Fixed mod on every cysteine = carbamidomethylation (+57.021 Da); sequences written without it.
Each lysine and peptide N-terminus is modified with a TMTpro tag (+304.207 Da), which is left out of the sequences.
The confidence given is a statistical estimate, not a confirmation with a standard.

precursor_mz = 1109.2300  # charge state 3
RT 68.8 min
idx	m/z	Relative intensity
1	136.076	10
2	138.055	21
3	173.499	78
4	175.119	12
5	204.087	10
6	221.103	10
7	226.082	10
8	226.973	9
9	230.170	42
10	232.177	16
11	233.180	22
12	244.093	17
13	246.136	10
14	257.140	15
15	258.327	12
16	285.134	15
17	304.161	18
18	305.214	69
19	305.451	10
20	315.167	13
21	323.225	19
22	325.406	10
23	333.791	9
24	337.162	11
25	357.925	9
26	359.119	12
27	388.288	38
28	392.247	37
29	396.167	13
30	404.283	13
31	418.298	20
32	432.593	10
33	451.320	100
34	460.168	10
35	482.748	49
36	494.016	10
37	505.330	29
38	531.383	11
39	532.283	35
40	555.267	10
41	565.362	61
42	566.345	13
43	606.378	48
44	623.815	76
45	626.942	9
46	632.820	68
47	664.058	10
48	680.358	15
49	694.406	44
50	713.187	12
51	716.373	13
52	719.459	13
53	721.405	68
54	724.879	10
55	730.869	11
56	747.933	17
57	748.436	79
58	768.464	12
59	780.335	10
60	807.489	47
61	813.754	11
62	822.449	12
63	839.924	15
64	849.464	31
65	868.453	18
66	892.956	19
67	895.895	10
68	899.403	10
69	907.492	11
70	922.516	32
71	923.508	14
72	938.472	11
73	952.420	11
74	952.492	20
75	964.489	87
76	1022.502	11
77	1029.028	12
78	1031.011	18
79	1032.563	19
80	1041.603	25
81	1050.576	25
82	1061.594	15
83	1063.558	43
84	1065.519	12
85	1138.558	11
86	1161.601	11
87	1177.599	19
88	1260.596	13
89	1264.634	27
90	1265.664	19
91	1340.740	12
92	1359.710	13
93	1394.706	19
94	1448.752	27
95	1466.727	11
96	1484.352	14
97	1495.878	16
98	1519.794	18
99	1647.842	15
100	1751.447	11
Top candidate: SLTDQDVNSLAAQHFESQQDLENK
P(correct): 99%
Chemical formula: C129[13C]14H227N35[15N]4O51 | Theoretical neutral mass: 3324.6719 Da | Precursor mass error: -1.1 ppm | Intensity explained: 48% | Backbone bonds with an ion: 21 of 23 | Protein's organism: Rattus norvegicus | Neutral mass: 3324.668 Da | Order not fixed by the main ion series: L10-A11, S17-Q18
Matched peaks:
451.320 → y1
565.362 → y2
694.406 → y3
807.489 → y4
922.516 → y5
1050.576 → y6
1265.664 → y8
1394.706 → y9
839.924 → y11++
392.247 → b1
505.330 → b2
606.378 → b3
721.405 → b4
849.464 → b5
964.489 → b6
1063.558 → b7
1177.599 → b8
1264.634 → b9
1448.752 → b11
1519.794 → b12
1647.842 → b13
892.956 → b14++
1031.011 → b16++
1138.558 → b18++
1032.563 → y6-H2O
1161.601 → y7-NH3
1359.710 → b10-H2O
1022.502 → b16-NH3++
1065.519 → b17-H2O++
244.093 → internal DQ
257.140 → internal HF-CO
285.134 → internal HF
315.167 → internal NSL
337.162 → internal AQH
359.119 → internal DQD
460.168 → internal TDQD
305.214 → tag ion

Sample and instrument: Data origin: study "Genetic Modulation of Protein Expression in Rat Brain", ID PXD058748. Sample: Rattus norvegicus. Conditions of this sample: material: whole brain. The proteins were cleaved with trypsin. MS/MS on Orbitrap Fusion, fragmentation by HCD.